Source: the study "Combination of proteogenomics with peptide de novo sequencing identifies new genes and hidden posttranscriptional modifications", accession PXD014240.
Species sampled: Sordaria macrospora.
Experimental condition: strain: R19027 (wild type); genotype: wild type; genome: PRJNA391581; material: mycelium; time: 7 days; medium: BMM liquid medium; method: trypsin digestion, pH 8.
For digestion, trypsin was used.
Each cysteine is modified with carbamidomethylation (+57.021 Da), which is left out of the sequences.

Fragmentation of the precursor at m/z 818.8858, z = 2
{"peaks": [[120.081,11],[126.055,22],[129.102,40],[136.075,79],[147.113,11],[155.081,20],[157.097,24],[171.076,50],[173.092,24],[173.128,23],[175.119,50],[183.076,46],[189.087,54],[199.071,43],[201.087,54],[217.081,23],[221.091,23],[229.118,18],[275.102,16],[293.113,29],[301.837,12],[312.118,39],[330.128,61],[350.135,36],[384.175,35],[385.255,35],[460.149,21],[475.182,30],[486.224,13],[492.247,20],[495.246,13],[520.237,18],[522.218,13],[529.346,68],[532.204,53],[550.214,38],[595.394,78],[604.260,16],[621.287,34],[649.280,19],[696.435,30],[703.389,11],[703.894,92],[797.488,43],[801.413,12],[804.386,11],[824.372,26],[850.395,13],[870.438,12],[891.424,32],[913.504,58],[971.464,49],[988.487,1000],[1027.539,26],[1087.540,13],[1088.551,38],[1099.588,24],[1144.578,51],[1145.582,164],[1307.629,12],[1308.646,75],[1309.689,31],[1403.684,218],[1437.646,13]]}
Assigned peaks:
129.10 → internal GV-CO
136.08 → Y immonium
157.10 → internal GV
173.09 → a2
175.12 → y1
183.08 → b2-H2O
201.09 → b2
221.09 → internal YG
229.12 → internal DL
275.10 → internal EY-H2O
293.11 → internal EY
312.12 → b3-H2O
330.13 → b3
350.14 → internal EYG
460.15 → internal PSCD
475.18 → b4-H2O
522.22 → a5
529.35 → y4
532.20 → b5-H2O
550.21 → b5
621.29 → a6
649.28 → b6
891.42 → y7
971.46 → y8-NH3
988.49 → y8
1087.54 → y9
1144.58 → y10
1307.63 → y11
What it could be:
* EAEYGVPSCDLQLR, secure, 99%
Elemental formula: C69H109N19O25S; Error: +0.5 ppm; Explained intensity: 59%; Bond coverage: 8 of 13; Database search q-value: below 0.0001; Protein match: Small ribosomal subunit protein uS10m (SMACR_08086, A0A8S8ZKK1); Location: 102-115; Protein's organism: Sordaria macrospora; Measured neutral mass: 1635.757 Da; Order not shown by the fragments: E1-A2, S8-D10, L11-L13